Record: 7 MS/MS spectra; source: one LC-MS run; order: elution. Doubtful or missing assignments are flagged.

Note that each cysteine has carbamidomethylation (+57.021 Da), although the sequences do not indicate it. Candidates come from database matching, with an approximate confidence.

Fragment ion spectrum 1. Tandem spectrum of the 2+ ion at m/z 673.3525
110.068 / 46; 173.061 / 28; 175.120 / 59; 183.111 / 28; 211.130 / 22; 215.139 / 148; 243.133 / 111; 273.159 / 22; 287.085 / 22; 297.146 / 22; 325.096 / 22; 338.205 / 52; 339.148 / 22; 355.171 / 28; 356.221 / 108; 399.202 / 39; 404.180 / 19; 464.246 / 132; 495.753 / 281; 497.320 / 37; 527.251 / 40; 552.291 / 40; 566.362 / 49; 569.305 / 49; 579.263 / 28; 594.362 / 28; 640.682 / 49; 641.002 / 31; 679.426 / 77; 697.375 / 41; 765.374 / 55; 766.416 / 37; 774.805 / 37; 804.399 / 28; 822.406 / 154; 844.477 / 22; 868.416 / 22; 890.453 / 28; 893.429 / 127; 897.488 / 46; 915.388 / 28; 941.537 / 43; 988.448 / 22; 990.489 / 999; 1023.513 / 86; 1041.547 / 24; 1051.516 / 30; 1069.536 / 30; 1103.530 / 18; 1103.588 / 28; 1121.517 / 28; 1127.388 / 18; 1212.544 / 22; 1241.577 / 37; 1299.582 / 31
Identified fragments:
175.12,y1 +R
464.25,y4 +STT
579.26,y5 +D
765.37,y7 +SV
822.41,y8 +G
893.43,y9 +A
990.49,y10 +P
495.75,y10++
1103.59,y11 +L
552.29,y11++
243.13,b2 +EI
356.22,b3 +L
804.40,y8-H2O
338.21,b3-H2O
215.14,a2
527.25,int. PAGSVD
ID: EILPAGSVDSTTR, probability 0.99
Mods: none | Molecular formula: C56H96N16O22 | Calculated monoisotopic mass: 1344.6885 Da | Backbone bonds with an ion: 8 of 12

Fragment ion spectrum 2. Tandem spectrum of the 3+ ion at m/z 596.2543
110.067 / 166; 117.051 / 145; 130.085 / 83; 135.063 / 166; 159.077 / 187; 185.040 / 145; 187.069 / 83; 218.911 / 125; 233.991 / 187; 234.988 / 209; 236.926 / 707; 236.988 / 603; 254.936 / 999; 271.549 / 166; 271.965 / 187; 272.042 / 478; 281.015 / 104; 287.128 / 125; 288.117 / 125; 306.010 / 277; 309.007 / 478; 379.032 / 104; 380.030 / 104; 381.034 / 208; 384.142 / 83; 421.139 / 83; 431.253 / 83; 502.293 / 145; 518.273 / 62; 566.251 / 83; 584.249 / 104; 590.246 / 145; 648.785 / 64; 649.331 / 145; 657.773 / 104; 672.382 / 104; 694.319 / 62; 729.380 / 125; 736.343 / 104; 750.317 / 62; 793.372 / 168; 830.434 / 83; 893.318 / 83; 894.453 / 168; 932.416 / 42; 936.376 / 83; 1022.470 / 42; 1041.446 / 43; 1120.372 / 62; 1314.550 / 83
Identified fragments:
431.25,y4
502.29,y5 +A
649.33,y6 +M[Oxidation]
793.37,y8 +GS
1314.55,y13
657.77,y13++
750.32,y15++ +GQ
187.07,b2 +DA
288.12,b3 +T
893.32,b9
130.09,y1-NH3
729.38,y8-CH4SO
159.08,a2
590.25,prec-H2O+++
ID: DATGQTGDM[Oxidation]TGSM[Oxidation]AGQVK, probability 0.90
Mods: oxidation on M9 and oxidation on M13 | Molecular formula: C68H115N21O31S2 | Calculated monoisotopic mass: 1785.7509 Da | Backbone bonds with an ion: 8 of 17

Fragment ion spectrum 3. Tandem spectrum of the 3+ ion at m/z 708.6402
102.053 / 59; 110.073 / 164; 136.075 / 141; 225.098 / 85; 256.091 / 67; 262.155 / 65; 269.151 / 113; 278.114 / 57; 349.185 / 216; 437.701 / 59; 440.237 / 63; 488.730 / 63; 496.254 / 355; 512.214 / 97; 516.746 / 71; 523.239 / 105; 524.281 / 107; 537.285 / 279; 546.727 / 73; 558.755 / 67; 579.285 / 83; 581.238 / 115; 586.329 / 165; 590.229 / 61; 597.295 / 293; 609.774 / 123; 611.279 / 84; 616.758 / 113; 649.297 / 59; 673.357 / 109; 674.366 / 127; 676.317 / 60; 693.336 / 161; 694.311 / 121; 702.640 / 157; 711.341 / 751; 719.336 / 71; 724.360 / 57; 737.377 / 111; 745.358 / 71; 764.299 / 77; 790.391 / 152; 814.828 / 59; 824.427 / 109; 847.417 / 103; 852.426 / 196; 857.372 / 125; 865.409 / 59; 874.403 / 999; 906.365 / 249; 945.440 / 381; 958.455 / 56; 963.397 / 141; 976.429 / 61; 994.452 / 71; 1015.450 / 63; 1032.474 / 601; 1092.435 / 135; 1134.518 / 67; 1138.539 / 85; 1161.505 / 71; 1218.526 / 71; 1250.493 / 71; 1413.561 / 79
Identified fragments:
262.16,y2 +SR
349.19,y3 +S
496.25,y4 +F
597.30,y5 +T
711.34,y6 +N
874.40,y7 +Y
437.70,y7++
945.44,y8 +A
1032.47,y9 +S
516.75,y9++
1161.51,y10 +E
1218.53,y11 +G
609.77,y11++
524.28,b5
906.37,b9
963.40,b10 +G
1092.44,b11 +E
546.73,b11++
590.23,b12++ +S
1250.49,b13 +A
1413.56,b14 +Y
764.30,b15++ +N
814.83,b16++ +T
579.29,y5-H2O
693.34,y6-H2O
694.31,y6-NH3
857.37,y7-NH3
1015.45,y9-NH3
865.41,b10-H3PO4
994.45,b11-H3PO4
581.24,b12-H2O++
616.76,b13-H2O++
702.64,prec-H2O+++
225.10,int. SH
278.11,int. YN
102.05,immonium E
110.07,immonium H
136.08,immonium Y
ID: VISHSS[Phospho]SGAGESAYNTFSSR, probability 0.50; else VISHSSS[Phospho]GAGESAYNTFSSR, probability 0.40
The peaks do not settle the modification site.

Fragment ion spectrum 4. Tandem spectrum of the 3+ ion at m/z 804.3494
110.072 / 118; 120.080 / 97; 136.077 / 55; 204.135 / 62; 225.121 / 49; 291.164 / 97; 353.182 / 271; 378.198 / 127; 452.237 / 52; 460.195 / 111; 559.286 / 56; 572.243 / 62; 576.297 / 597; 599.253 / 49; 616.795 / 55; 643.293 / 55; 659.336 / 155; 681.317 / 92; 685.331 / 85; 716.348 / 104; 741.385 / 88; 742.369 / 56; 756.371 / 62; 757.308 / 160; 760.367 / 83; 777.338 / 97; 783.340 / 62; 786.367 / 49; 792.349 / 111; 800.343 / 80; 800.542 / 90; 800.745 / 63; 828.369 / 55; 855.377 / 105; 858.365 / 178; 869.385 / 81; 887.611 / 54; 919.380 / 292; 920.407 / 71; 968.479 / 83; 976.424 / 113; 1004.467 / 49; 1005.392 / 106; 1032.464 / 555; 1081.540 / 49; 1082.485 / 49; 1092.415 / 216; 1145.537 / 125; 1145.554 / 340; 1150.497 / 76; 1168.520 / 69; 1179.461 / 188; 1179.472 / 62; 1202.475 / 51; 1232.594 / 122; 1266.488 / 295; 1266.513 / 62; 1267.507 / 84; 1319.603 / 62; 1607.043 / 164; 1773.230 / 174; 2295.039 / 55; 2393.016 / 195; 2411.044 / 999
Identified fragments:
204.14,y2 +GK
291.16,y3 +S
378.20,y4 +S
576.30,y6 +PT
757.31,y7 +T[Phospho]
858.37,y8 +T
1005.39,y9 +M[Oxidation]
1092.42,y10 +S
1179.46,y11 +S
1266.49,y12 +S
919.38,b7
460.20,b7++
1032.46,b8 +L
1145.55,b9 +L
1232.59,b10 +S
616.80,b10++
1319.60,b11 +S
777.34,b13++ +SM[Oxidation]
659.34,y7-H3PO4
1168.52,y12-H3PO4
855.38,b7-CH4SO
869.39,b15-H3PO4++
1004.47,a8
2411.04,prec
ID: M[Oxidation]EEERVELLSSSM[Oxidation]TT[Phospho]PTSSGK, probability 0.98
Mods: oxidation on M1, oxidation on M13 and phosphorylation on T15 | Molecular formula: C93H160N25O43PS2 | Calculated monoisotopic mass: 2410.0281 Da | Backbone bonds with an ion: 12 of 20

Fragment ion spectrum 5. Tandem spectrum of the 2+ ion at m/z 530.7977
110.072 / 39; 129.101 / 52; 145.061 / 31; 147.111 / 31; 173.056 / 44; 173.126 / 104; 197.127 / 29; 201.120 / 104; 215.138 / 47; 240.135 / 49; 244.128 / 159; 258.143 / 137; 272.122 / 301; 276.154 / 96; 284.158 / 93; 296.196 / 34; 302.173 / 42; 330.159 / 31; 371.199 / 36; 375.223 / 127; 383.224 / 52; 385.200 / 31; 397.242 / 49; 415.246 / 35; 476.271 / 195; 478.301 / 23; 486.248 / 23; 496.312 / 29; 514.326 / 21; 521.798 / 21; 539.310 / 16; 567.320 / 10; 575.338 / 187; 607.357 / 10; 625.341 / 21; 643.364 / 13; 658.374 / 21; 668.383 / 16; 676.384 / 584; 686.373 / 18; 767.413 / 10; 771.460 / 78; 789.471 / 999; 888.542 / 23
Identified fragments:
147.11,y1 +K
276.15,y2 +E
375.22,y3 +V
476.27,y4 +T
575.34,y5 +V
676.38,y6 +T
789.47,y7 +L
888.54,y8 +V
173.06,b2 +DG
272.12,b3 +V
486.25,b5 +LT
686.37,b7 +VT
129.10,y1-H2O
258.14,y2-H2O
658.37,y6-H2O
771.46,y7-H2O
567.32,b6-H2O
145.06,a2
244.13,a3
521.80,prec-H2O++
197.13,int. LT-H2O
215.14,int. LT
ID: DGVLTVTVEK, probability 0.95
Mods: none | Molecular formula: C46H81N11O17 | Calculated monoisotopic mass: 1059.5812 Da | Backbone bonds with an ion: 8 of 9

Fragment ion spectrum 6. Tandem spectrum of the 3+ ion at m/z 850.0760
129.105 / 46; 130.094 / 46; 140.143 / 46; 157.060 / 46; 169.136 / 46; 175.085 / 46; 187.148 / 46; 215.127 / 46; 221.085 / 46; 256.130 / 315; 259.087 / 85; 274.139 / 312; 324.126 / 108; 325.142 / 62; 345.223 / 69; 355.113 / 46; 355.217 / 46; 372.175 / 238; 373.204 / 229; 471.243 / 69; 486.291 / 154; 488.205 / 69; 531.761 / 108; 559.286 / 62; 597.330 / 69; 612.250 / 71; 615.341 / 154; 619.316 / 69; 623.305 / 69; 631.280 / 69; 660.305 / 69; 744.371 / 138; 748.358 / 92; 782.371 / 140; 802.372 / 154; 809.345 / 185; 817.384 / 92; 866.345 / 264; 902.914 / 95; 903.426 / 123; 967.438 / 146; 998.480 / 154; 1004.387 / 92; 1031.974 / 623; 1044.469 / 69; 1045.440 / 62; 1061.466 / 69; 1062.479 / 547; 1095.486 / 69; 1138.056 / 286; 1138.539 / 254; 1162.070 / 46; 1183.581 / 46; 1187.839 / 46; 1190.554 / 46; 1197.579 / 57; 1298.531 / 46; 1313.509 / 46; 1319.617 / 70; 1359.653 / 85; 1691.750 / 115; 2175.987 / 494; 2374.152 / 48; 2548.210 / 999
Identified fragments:
809.35,y8
1062.48,y11 +PVG
1319.62,y13 +EK
660.31,y13++
1691.75,y16 +QED
902.91,y17++ +I
967.44,y18++ +E
1031.97,y19++ +E
2175.99,y20 +I
1138.06,y21++ +V
2374.15,y22 +V
274.14,b3 +SSV
373.20,b4 +V
486.29,b5 +I
615.34,b6 +E
744.37,b7 +E
998.48,y11-CH4SO
1044.47,y11-H2O
157.06,b2-H2O
256.13,b3-H2O
597.33,b6-H2O
2548.21,prec
372.18,int. IEE
471.24,int. VIEE
ID: SSVVIEEIQEDEKPVGGEGQM[Oxidation]GSK, probability 0.90
Mods: oxidation on M21 | Molecular formula: C105H174N28O43S | Calculated monoisotopic mass: 2547.2010 Da | Backbone bonds with an ion: 10 of 23

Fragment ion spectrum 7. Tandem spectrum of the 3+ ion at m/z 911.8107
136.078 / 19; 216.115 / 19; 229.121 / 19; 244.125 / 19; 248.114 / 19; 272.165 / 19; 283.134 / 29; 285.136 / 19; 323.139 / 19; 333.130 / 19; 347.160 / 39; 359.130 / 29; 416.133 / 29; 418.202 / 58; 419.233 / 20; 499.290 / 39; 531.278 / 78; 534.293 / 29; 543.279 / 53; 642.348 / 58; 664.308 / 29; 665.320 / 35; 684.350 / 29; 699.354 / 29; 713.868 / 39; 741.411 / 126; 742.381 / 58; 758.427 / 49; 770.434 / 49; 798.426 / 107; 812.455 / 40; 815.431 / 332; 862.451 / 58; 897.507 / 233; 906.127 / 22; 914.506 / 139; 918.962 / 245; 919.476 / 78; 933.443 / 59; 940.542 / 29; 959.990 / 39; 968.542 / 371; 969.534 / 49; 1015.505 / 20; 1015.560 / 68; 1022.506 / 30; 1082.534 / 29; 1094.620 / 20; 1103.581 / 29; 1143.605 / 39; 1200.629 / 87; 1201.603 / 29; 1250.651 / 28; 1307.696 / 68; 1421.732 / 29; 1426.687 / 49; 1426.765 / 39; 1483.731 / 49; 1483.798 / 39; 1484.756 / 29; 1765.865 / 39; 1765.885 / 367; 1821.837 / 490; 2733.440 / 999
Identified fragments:
418.20,y4
758.43,y7 +NII
815.43,y8 +G
914.51,y9 +V
1015.56,y10 +T
1143.61,y11 +Q
1200.63,y12 +G
713.87,y14++ +PE
1483.73,y15 +G
742.38,y15++
1765.89,y18 +PGQ
918.96,y19++ +A
699.35,b7
798.43,b8 +V
897.51,b9 +V
968.54,b10 +A
1250.65,b13 +PGQ
1307.70,b14 +G
959.99,b20++
285.14,b6-NH3++
770.43,a8
940.54,a10
906.13,prec-NH3+++
ID: GVKDEGLVVAPGQGPEGQTVGNIIAGDR, probability 0.90
Mods: none | Molecular formula: C116H193N35O41 | Calculated monoisotopic mass: 2732.4093 Da | Backbone bonds with an ion: 13 of 27

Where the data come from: The study asks how after-ripening, which reduces grain dormancy, changes phosphosignaling in barley embryos during water imbibition. Freshly harvested and after-ripened half-grains were imbibed for 0, 1, 3 and 10 h, and the phosphoproteomes of the dissected embryos were compared. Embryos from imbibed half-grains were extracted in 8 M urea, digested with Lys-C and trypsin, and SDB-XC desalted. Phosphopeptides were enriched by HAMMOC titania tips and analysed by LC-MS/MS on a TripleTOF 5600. The proteins had been digested by trypsin. Acquisition instrument: TripleTOF 5600.